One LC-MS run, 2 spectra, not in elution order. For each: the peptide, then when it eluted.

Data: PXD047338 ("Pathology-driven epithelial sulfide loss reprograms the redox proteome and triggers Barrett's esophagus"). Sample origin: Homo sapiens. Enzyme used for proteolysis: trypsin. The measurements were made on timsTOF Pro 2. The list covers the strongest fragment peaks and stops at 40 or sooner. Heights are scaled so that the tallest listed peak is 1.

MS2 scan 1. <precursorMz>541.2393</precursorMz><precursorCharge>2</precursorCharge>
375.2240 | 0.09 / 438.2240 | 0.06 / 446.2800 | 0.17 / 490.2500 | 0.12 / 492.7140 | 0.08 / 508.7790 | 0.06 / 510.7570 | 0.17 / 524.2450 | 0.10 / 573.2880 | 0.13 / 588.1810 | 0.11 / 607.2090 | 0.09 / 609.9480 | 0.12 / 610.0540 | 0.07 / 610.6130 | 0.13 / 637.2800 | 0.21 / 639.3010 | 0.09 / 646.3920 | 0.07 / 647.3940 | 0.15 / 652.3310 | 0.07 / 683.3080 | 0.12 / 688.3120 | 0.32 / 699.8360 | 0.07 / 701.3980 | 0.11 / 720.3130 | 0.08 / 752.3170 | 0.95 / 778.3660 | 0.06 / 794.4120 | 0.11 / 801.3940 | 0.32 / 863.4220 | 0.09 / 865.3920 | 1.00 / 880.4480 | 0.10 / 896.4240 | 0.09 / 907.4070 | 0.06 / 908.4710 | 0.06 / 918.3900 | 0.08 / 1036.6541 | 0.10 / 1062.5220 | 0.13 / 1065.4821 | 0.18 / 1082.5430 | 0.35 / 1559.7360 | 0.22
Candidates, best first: {"SEIDM[Oxidation]N[Deamidated]DIK": "secure, 99%"}
Assigned peaks: 375.2240 [y(3)], 490.2500 [y(4)], 637.2800 [y(5)], 752.3170 [y(6)], 865.3920 [y(7)], 573.2880 [y(5)-64], 688.3120 [y(6)-64], 801.3940 [y(7)-64]
RT: 22.2 min

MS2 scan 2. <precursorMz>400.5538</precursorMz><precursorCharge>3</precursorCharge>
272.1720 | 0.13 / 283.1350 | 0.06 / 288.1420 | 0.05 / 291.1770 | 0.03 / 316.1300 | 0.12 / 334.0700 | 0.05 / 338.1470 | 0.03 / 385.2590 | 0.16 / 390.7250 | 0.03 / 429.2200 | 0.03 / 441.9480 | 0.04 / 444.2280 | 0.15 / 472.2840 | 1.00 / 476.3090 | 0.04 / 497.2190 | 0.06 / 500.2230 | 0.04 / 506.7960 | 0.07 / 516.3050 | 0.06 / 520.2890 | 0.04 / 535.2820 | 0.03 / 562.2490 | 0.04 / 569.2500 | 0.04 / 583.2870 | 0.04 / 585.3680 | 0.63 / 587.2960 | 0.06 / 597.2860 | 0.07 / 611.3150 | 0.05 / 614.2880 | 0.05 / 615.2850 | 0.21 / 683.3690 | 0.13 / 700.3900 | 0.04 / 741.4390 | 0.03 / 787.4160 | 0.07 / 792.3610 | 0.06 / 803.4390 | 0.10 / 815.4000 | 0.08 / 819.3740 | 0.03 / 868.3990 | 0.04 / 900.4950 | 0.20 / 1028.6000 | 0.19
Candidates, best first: {"GNKPW[Dioxidation]ISLPR": "probable, 90%"}
Assigned peaks: 272.1720 [y(2)], 385.2590 [y(3)], 472.2840 [y(4)], 585.3680 [y(5)], 803.4390 [y(6)], 900.4950 [y(7)], 1028.6000 [y(8)], 615.2850 [b(5)], 815.4000 [b(7)], 283.1350 [b(3)-17], 597.2860 [b(5)-18], 587.2960 [a(5)], 316.1300 [int. PW[Dioxidation]]
RT: 51.9 min